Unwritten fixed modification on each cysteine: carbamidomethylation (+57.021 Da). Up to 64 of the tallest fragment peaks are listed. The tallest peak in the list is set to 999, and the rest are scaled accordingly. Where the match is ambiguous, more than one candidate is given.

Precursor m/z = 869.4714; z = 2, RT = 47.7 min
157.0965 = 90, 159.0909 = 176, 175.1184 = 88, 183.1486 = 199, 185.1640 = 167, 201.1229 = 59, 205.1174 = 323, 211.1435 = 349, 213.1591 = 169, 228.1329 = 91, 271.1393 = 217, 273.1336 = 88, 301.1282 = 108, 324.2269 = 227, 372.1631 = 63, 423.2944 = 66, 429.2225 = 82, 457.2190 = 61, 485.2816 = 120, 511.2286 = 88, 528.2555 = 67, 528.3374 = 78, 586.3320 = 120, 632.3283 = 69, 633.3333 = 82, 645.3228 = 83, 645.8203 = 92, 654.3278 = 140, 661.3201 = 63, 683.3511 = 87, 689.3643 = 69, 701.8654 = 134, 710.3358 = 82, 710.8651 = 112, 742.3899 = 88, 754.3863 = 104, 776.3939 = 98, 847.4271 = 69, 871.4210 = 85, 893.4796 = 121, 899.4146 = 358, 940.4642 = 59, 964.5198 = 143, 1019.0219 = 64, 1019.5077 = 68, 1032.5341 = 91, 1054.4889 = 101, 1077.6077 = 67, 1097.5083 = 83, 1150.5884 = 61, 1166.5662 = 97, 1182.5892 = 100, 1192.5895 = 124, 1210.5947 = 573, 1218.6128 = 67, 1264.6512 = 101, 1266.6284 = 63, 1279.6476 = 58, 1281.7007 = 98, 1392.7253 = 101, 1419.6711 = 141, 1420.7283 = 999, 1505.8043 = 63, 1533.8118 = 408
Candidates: {"GVNWASFHPTLPLIVS": "secure, 99%"}
Elemental formula: C83H124N20O21 | Monoisotopic mass: 1736.9250 Da | Error: +1.9 ppm | Matched intensity: 67% | Cleavages seen: 10 of 15 | Specificity: one end was not made by the enzyme | Order not shown by the fragments: G1-V2, S6-H8, P9-T10, V15-S16
Interpreted peaks:
157.0965 = 90 "b2", 159.0909 = 176 "imm W", 175.1184 = 88 "unknown", 183.1486 = 199 "int(LP-CO)", 185.1640 = 167 "int(IV-CO)", 201.1229 = 59 "unknown", 205.1174 = 323 "y2", 211.1435 = 349 "int(LP)", 213.1591 = 169 "int(IV)", 228.1329 = 91 "unknown", 271.1393 = 217 "b3", 273.1336 = 88 "int(NW-CO)", 301.1282 = 108 "int(NW)", 324.2269 = 227 "int(LPL)", 372.1631 = 63 "int(NWA)", 423.2944 = 66 "int(PLIV)", 429.2225 = 82 "a4", 457.2190 = 61 "b4", 485.2816 = 120 "unknown", 511.2286 = 88 "b5-NH3", 528.2555 = 67 "b5", 528.3374 = 78 "y5", 586.3320 = 120 "unknown", 632.3283 = 69 "unknown", 633.3333 = 82 "unknown", 645.3228 = 83 "b12-H2O++", 645.8203 = 92 "b12-NH3++", 654.3278 = 140 "b12++", 661.3201 = 63 "unknown", 683.3511 = 87 "unknown", 689.3643 = 69 "unknown", 701.8654 = 134 "b13-H2O++", 710.3358 = 82 "unknown", 710.8651 = 112 "b13++", 742.3899 = 88 "unknown", 754.3863 = 104 "unknown", 776.3939 = 98 "unknown", 847.4271 = 69 "unknown", 871.4210 = 85 "a8", 893.4796 = 121 "unknown", 899.4146 = 358 "b8", 940.4642 = 59 "unknown", 964.5198 = 143 "unknown", 1019.0219 = 64 "unknown", 1019.5077 = 68 "unknown", 1032.5341 = 91 "unknown", 1054.4889 = 101 "unknown", 1077.6077 = 67 "unknown", 1097.5083 = 83 "b10", 1150.5884 = 61 "unknown", 1166.5662 = 97 "unknown", 1182.5892 = 100 "unknown", 1192.5895 = 124 "b11-H2O", 1210.5947 = 573 "b11", 1218.6128 = 67 "unknown", 1264.6512 = 101 "unknown", 1266.6284 = 63 "unknown", 1279.6476 = 58 "unknown", 1281.7007 = 98 "y12", 1392.7253 = 101 "unknown", 1419.6711 = 141 "unknown", 1420.7283 = 999 "b13", 1505.8043 = 63 "unknown", 1533.8118 = 408 "b14"

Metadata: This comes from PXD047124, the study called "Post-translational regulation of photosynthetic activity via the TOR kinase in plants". The sample derives from Nicotiana benthamiana. Conditions of this sample: material: leaf; treatment: AZD-8055 (TOR inhibitor); dose: 10 µM. Proteolytic enzyme: trypsin. Instrument: Q Exactive, HCD.